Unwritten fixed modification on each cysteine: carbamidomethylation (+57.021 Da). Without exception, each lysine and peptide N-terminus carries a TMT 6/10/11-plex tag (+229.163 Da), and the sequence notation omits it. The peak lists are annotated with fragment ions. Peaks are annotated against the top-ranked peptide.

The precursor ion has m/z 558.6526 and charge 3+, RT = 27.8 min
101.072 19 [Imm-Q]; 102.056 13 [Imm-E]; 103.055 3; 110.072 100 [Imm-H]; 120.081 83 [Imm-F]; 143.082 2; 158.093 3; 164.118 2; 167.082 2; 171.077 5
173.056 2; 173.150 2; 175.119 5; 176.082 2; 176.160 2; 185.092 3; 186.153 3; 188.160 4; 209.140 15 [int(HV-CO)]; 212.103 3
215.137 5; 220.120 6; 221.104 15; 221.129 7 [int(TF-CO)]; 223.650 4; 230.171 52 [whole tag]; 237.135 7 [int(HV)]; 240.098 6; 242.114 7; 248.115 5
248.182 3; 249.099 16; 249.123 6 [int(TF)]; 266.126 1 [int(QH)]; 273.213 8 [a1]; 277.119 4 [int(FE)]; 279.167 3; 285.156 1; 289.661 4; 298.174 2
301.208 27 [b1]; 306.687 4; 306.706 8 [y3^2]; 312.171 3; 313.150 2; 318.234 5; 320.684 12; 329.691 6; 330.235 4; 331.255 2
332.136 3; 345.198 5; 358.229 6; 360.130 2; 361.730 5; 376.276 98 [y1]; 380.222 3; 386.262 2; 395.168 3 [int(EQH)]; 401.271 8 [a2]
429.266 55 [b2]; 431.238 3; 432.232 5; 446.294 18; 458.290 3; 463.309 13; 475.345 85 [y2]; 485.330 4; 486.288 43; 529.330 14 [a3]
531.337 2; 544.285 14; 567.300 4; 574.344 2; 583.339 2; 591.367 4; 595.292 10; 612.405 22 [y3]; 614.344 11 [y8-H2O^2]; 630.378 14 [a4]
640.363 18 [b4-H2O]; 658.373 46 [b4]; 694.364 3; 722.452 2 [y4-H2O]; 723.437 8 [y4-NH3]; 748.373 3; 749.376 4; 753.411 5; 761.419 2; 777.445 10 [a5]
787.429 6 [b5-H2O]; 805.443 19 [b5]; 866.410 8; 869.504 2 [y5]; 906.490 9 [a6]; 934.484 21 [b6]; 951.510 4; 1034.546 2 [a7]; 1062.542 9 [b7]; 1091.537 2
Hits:
- AQQTFEQHVK	99%
Modifications: only the fixed ones
Elemental formula: C69[13C]8H122N18[15N]2O21
Error: +3.4 ppm
Share of listed intensity explained: 71%
Protein: Xin actin-binding repeat-containing protein 2 (Xirp2, Q4U4S6)
Protein positions: 2425-2434
Species: Mus musculus
Measured neutral mass: 1672.936 Da

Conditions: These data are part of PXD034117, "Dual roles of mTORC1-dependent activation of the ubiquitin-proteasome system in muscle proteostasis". Sampled organism(s): Mus musculus. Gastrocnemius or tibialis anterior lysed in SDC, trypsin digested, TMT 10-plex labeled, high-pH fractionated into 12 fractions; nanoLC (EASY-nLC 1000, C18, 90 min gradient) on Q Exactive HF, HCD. Experimental condition: material: skeletal muscle. Digested with trypsin. Spectra were acquired on Q Exactive HF.